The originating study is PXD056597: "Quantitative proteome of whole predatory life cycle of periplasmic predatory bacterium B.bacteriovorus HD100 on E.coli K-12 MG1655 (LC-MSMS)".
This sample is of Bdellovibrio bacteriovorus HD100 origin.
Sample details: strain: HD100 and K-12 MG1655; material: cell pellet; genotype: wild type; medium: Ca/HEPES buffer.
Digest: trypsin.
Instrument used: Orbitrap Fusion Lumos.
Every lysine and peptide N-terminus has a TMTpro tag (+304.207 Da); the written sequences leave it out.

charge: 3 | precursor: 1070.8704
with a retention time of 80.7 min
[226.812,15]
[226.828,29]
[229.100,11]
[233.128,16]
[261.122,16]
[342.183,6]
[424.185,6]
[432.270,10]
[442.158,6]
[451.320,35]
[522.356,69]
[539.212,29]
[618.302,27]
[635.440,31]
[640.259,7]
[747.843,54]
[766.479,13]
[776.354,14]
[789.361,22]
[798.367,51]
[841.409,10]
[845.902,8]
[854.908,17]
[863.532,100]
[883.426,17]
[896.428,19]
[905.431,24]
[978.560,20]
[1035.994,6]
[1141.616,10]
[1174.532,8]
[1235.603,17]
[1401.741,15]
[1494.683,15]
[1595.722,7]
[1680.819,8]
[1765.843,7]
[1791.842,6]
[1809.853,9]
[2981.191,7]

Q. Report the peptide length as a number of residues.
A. 22 residues long.

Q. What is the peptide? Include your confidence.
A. RYEYGFDSGDTITPYYDPMIAK
Conf.: confident

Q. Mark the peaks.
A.
internal PM: 229.10
internal PY-CO: 233.13
internal PY: 261.12
internal PMI: 342.18
internal PYY: 424.19
y5 2+: 432.27
internal YYD: 442.16
y1: 451.32
y2: 522.36
internal PYYD: 539.21
b7 2+: 618.30
y3: 635.44
b10 2+: 747.84
y4: 766.48
b11-H2O 2+: 789.36
b11 2+: 798.37
b12-H2O 2+: 845.90
b12 2+: 854.91
y5: 863.53
b13-H2O 2+: 896.43
b13 2+: 905.43
y6: 978.56
y7: 1141.62
b17 2+: 1174.53
b7: 1235.60
y9: 1401.74
b10: 1494.68
b11: 1595.72
b13-H2O: 1791.84
b13: 1809.85

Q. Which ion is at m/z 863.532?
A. It is y5 at m/z 863.532: the last 5 residues (PMIAK), charge 1+.

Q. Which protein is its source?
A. Pyruvate carboxylase (Bd3578, Q6MHG7), residues 368 to 389.

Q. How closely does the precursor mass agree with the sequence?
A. By calculation the m/z is 1070.8698, which means an error of +0.5 ppm.

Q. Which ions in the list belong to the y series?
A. y1, y2, y3, y4, y5, y6, y7 and y9.